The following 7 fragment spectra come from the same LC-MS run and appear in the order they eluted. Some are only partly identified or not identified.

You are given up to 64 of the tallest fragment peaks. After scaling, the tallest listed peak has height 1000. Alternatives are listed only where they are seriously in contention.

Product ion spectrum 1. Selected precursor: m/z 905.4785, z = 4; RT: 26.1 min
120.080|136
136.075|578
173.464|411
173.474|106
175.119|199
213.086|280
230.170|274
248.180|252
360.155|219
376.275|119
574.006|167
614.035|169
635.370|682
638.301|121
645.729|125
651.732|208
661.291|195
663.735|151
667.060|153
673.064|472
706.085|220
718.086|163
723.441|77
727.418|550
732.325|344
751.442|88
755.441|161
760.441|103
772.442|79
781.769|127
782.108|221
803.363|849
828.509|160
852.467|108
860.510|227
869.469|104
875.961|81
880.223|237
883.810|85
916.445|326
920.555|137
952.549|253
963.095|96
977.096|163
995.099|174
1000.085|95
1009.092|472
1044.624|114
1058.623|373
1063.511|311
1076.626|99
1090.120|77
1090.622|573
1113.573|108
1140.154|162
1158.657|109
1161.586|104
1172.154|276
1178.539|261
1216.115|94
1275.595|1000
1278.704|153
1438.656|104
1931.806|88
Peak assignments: imm(F) (120.080), imm(Y) (136.075), y1 (175.119), int PD (213.086), whole tag (230.170), int PDF (360.155), b9 3+ (574.006), b11 3+ (635.370), y11 2+ (638.301), y5 (661.291), b12 3+ (673.064), b13 3+ (727.418), y6 (732.325), b7 2+ (755.441), b14 3+ (781.769), b14 3+ 13C (782.108), y7 (803.363), b16 3+ (852.467), b9 2+ (860.510), y8 (916.445), b11 2+ (952.549), b12-H2O 2+ (1000.085), b12 2+ (1009.092), y9 (1063.511), b13 2+ (1090.622), b14 2+ (1172.154), y10 (1178.539), y11 (1275.595), y12 (1438.656)
Peptide matches: {"(+229.16)-K(+229.16)EM(+15.99)ASMK(+229.16)PLPSIYYPDFIAANQEDR with an M+1 precursor": "60%", "(+229.16)-K(+229.16)EMASM(+15.99)K(+229.16)PLPSIYYPDFIAANQEDR with an M+1 precursor": "40%"}
Protein match: inositol-3-phosphate synthase (CTHT_0052500, G0SDP4)
Neutral mass: 3617.885 Da (M+1 peak)

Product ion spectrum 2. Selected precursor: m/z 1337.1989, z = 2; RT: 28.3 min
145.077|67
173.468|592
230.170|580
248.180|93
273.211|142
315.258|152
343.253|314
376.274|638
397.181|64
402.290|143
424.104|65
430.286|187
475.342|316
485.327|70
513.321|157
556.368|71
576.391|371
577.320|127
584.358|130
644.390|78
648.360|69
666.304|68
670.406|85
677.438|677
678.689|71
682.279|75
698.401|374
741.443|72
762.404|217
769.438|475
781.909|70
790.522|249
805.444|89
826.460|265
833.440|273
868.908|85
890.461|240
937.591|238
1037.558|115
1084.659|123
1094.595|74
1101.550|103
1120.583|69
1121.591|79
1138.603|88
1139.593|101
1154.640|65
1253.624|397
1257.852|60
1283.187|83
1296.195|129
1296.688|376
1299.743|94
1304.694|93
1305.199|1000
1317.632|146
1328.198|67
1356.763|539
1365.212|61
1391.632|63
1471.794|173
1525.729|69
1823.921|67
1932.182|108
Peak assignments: whole tag (230.170), a1 (315.258), b1 (343.253), y1 (376.274), a2 (402.290), b2 (430.286), y2 (475.342), b3-CH4SO (513.321), y3 (576.391), b3 (577.320), b4-CH4SO (584.358), b4 (648.360), y4 (677.438), b5-CH4SO (698.401), b5 (762.404), b6-CH4SO (769.438), y5 (790.522), a6 (805.444), b7-CH4SO (826.460), b6 (833.440), b7 (890.461), y6 (937.591), b9-CH4SO (1037.558), y7 (1084.659), b9 (1101.550), b10-CH4SO (1138.603), b11-CH4SO (1253.624), y9 (1299.743), precursor-CH4SO 2+ (1305.199), b11 (1317.632), precursor-H2O 2+ (1328.198), y10 (1356.763), y11 (1471.794), y15-NH3 (1823.921)
Peptide matches: {"(+229.16)-LSM(+15.99)ANAGPNTN(+0.98)GSQFFITTVK(+229.16)": "90%"}
Mods: a TMT 6/10/11-plex tag on the N-terminus, oxidation on M3, deamidation on N11 and a TMT 6/10/11-plex tag on K21
Molecular formula: C112[13C]8H191N27[15N]2O37S
Theoretical neutral mass: 2672.3885 Da
Matched intensity: 74%
Bond coverage: 18 of 20
Protein match: Peptidyl-prolyl cis-trans isomerase (CTHT_0055370, G0SBZ8)
Neutral mass: 2672.383 Da

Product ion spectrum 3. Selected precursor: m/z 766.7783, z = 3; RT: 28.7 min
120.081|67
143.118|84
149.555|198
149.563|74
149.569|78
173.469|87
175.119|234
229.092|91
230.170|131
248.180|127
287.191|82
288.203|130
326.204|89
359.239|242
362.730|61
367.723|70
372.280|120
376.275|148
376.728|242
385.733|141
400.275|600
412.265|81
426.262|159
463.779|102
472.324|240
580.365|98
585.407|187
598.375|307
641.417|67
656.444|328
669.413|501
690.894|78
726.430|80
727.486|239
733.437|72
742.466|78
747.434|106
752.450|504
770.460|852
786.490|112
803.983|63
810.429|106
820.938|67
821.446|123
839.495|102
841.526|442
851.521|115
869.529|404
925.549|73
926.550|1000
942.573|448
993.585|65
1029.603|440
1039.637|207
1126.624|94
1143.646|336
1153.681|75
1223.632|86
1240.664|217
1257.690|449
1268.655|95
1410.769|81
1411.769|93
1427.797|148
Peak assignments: y1 (175.119), int NN (229.092), whole tag (230.170), b1 (287.191), y2 (288.203), y3 (359.239), a2 (372.280), b2 (400.275), y4 (472.324), b4-H2O (580.365), y5 (585.407), b4 (598.375), a5 (641.417), y6 (656.444), b5 (669.413), y7 (727.486), a6 (742.466), b6-H2O (752.450), b6 (770.460), y8 (841.526), b7-H2O (851.521), b7 (869.529), y9-NH3 (925.549), b8 (926.550), y9 (942.573), y10 (1029.603), b9 (1039.637), y11-NH3 (1126.624), y11 (1143.646), b10 (1153.681), y12-NH3 (1240.664), y12 (1257.690), y14-NH3 (1410.769), y14-NH3 13C (1411.769), y14 (1427.797)
Peptide matches: {"(+229.16)-GIPTATVGINNSTNAALLAIR with an M+2 precursor": "99%"}
Mods: a TMT 6/10/11-plex tag on the N-terminus
Molecular formula: C97[13C]4H175N28[15N]O31
Theoretical neutral mass: 2295.3113 Da
Matched intensity: 77%
Bond coverage: 19 of 20
Protein match: Phosphoribosylaminoimidazole carboxylase (CTHT_0054820, G0SBU5)
Neutral mass: 2297.313 Da (M+2 peak)

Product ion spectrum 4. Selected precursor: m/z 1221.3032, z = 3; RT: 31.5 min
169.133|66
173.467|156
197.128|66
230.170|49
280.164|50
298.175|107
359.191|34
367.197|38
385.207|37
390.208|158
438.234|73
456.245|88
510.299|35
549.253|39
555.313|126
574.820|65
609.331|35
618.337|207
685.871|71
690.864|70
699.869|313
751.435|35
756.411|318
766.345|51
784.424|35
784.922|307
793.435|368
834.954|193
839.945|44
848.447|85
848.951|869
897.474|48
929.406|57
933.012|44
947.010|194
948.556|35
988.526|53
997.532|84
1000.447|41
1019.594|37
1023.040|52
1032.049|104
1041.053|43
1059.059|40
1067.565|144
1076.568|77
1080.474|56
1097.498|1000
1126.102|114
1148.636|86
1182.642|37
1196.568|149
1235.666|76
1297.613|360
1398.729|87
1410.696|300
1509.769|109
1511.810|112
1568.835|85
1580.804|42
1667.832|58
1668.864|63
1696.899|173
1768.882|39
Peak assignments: int PV-CO (169.133), int PV (197.128), whole tag (230.170), int PVT-H2O (280.164), int PVT (298.175), int VTSA (359.191), int PVTS (385.207), y3 (390.208), int PVTSA (456.245), b5 2+ (510.299), y9 2+ (549.253), int PVTSAV (555.313), b6 2+ (574.820), b7-H2O 2+ (609.331), b7 2+ (618.337), b8-H2O 2+ (690.864), b8 2+ (699.869), b9 2+ (756.411), y6 (766.345), b10 2+ (784.922), b11-H2O 2+ (839.945), b11 2+ (848.951), b12 2+ (897.474), y7 (929.406), b13 2+ (947.010), b4 (948.556), b14-H2O 2+ (988.526), b14 2+ (997.532), y8 (1000.447), b5 (1019.594), b15-H2O 2+ (1032.049), b15 2+ (1041.053), b16-H2O 2+ (1067.565), b16 2+ (1076.568), y9-NH3 (1080.474), y9 (1097.498), b17 2+ (1126.102), b6 (1148.636), b18 2+ (1182.642), y10 (1196.568), b7 (1235.666), y11 (1297.613), b8 (1398.729), y12 (1410.696), y13 (1509.769), b9 (1511.810), b10 (1568.835), y14 (1580.804), y15 (1667.832), b11 (1696.899), y16 (1768.882)
Peptide matches: {"(+229.16)-MK(+229.16)ETAESYLGQPVTSAVITVPAYFNDSQR with an M+1 precursor": "99%"}
Mods: a TMT 6/10/11-plex tag on the N-terminus and a TMT 6/10/11-plex tag on K2
Molecular formula: C157[13C]8H260N38[15N]2O51S
Theoretical neutral mass: 3659.8911 Da
Matched intensity: 85%
Bond coverage: 21 of 28
Protein match: Heat shock protein 70-like protein (CTHT_0007430, G0RYP6)
Neutral mass: 3660.888 Da (M+1 peak)

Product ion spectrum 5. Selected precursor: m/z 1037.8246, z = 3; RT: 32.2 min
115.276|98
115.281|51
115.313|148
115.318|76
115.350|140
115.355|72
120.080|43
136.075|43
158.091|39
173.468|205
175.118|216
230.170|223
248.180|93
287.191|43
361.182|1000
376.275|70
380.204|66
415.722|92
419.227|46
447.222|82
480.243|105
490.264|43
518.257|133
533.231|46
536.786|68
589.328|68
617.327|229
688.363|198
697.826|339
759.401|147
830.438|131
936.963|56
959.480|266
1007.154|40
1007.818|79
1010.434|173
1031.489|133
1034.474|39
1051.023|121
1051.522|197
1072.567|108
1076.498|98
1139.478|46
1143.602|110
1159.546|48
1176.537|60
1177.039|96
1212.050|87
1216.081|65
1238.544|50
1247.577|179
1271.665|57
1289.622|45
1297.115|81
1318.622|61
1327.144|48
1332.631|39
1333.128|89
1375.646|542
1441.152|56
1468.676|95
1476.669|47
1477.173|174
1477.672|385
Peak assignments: imm(F) (120.080), y1-NH3 (158.091), y1 (175.118), whole tag (230.170), b1 (287.191), y3 (361.182), a2 (419.227), b2 (447.222), a3 (490.264), b3 (518.257), y5 (533.231), a4 (589.328), b4 (617.327), b5 (688.363), y12 2+ (697.826), b6 (759.401), b7 (830.438), b17 2+ (936.963), b8 (959.480), y9 (1010.434), precursor-H2O 3+ (1031.489), b19 2+ (1051.023), b19 2+ 13C (1051.522), b9 (1072.567), y20 2+ (1076.498), y10 (1139.478), b10 (1143.602), b21 2+ (1159.546), y22 2+ (1176.537), y22 2+ 13C (1177.039), y23 2+ (1212.050), b22 2+ (1216.081), y11 (1238.544), y24 2+ (1247.577), b11 (1271.665), b23 2+ (1289.622), y25 2+ (1297.115), y26 2+ (1332.631), y26 2+ 13C (1333.128), b25 2+ (1375.646), b27 2+ (1468.676)
Peptide matches: {"(+229.16)-GC(+57.02)AVAAAELAQMAGADRVEGC(+57.02)LFGN(+0.98)GER with an M+1 precursor": "90%"}
Mods: a TMT 6/10/11-plex tag on the N-terminus, carbamidomethylation on C2, carbamidomethylation on C21 and deamidation on N25
Molecular formula: C125[13C]4H209N38[15N]O44S3
Theoretical neutral mass: 3109.4582 Da
Matched intensity: 72%
Bond coverage: 20 of 27
Protein match: 2-isopropylmalate synthase (CTHT_0012270, G0S142)
Neutral mass: 3110.452 Da (M+1 peak)

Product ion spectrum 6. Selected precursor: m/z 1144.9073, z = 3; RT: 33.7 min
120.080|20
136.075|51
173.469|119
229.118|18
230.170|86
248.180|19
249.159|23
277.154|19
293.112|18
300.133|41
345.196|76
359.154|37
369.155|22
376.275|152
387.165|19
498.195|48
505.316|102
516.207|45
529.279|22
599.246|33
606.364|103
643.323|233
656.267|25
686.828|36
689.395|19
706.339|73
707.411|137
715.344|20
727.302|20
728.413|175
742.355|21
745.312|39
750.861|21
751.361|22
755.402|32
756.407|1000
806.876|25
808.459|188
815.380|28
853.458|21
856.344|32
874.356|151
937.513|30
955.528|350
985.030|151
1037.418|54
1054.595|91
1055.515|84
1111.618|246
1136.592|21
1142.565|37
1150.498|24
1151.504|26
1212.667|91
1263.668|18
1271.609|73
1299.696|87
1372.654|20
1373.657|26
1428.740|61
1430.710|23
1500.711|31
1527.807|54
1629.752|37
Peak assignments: imm(F) (120.080), imm(Y) (136.075), int VE (229.118), whole tag (230.170), int YI-CO (249.159), int YI (277.154), int EY (293.112), int PW(+15.99) (300.133), b1 (345.196), int ETGA (359.154), int PW(+15.99)S-H2O (369.155), y1 (376.275), int PW(+15.99)S (387.165), y2 (505.316), int PW(+15.99)SE (516.207), b3 (529.279), y3 (606.364), b4 (643.323), y4-H2O (689.395), y4 (707.411), a5 (728.413), y12-H2O 2+ (755.402), b5 (756.407), y5 (808.459), b6 (853.458), y6-H2O (937.513), y6 (955.528), y7 (1054.595), y8 (1111.618), b8 (1142.565), y9 (1212.667), b9 (1271.609), y10 (1299.696), b10 (1372.654), b10 13C (1373.657), y11 (1428.740), b12 (1500.711), y12 (1527.807), b13 (1629.752)
Peptide matches: {"(+229.16)-DPSNIPW(+15.99)SETGAEYIVESTGVFTTTEK(+229.16)": "75%"}
Neutral mass: 3431.700 Da

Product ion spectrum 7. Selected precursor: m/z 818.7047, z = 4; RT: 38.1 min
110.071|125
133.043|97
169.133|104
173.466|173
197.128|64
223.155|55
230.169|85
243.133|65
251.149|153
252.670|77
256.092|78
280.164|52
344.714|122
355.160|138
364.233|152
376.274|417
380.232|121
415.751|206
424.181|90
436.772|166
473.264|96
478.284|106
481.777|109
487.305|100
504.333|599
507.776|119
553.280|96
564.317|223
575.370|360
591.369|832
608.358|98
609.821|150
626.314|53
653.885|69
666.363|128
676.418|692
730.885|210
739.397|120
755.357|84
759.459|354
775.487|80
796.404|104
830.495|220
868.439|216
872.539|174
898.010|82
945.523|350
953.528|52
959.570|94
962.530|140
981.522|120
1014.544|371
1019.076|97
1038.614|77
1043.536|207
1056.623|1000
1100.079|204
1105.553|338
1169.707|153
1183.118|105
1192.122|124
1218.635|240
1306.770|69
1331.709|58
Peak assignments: imm(H) (110.071), imm(C(cam)) (133.043), int PV-CO (169.133), int PV (197.128), int LH-CO (223.155), whole tag (230.169), int LE (243.133), int LH (251.149), y2 2+ (252.670), int PAAD (355.160), int ILH (364.233), y1 (376.274), y6 2+ (436.772), b2 (478.284), y2-NH3 (487.305), y2 (504.333), y3 (575.370), b3 (591.369), y10 2+ (653.885), y4 (676.418), b5 (759.459), y5 (775.487), b6 (830.495), y6 (872.539), b7 (945.523), y7 (959.570), y8-H2O (1038.614), y8 (1056.623), b8 (1105.553), y9 (1169.707), b9 (1218.635), y10 (1306.770), b10 (1331.709)
Peptide matches: {"(+229.16)-TFLPAADC(+57.02)LLEMM(+15.99)ILHLPSPVTAQK(+229.16) with an M+1 precursor": "75%", "(+229.16)-TFLPAADC(+57.02)LLEM(+15.99)MILHLPSPVTAQK(+229.16) with an M+1 precursor": "15%"}
Protein match: Elongation factor 2 (CTHT_0033570, G0S5T7)
Neutral mass: 3270.790 Da (M+1 peak)

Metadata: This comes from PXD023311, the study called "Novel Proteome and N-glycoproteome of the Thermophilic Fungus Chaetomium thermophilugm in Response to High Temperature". The sample comes from Thermochaetoides thermophila. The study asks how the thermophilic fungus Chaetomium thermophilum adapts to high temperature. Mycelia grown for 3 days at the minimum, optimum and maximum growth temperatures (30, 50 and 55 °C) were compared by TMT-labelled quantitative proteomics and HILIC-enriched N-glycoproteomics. The sample: strain: CGMCC 3.17990; material: mycelium; medium: CCM medium; time: 3 days growth; temperature: 30, 50 and 55 °C mixed in one TMT set; fraction: 15. Digestion protease: trypsin. Instrument and fragmentation method: Q Exactive Plus, HCD.